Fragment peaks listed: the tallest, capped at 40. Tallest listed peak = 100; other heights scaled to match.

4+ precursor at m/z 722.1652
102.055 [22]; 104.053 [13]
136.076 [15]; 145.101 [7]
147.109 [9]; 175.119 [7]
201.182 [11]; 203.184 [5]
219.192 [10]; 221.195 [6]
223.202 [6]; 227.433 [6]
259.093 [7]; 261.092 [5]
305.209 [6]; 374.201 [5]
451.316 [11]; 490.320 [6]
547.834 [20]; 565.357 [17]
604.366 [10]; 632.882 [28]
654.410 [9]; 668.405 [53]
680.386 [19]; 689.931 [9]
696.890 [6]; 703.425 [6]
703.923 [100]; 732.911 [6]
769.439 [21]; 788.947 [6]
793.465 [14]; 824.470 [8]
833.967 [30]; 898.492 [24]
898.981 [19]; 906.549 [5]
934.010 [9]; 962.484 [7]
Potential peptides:
1) [+304.2054]-K[+304.2054]IEDLGAAMEEALILDNK[+304.2054] - almost certain
Modified residues: an iTRAQ 8-plex tag on the N-terminus, an iTRAQ 8-plex tag on K1 and an iTRAQ 8-plex tag on K18; Theoretical neutral mass: 2884.6348 Da; Precursor neutral mass: 2884.632 Da; Order taken from the database: K1-E3
Identified fragments: b(8)^2 703.923 | b(7)^2 668.405 | b(10)^2 833.967 | b(6)^2 632.882 | b(11)^2 898.492 | imm E 102.055 | b(9)^2 769.439 | b(4)^2 547.834 | y(3) 680.386 | y(2) 565.357 | y(4) 793.465 | imm M 104.053 | y(1) 451.316 | b(5)^2 604.366 | b(12)^2 934.010 | int. EE 259.093 | cleaved tag 305.209 | b(3)^2 490.320 | y(5) 906.549

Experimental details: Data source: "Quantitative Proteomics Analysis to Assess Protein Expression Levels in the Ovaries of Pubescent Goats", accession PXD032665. This sample is of Capra hircus origin. Sample details: strain: Anhui white goat; material: ovary; itraq mix: prepubertal and pubertal ovaries. Digestion: trypsin. Which instrument? Q Exactive HF.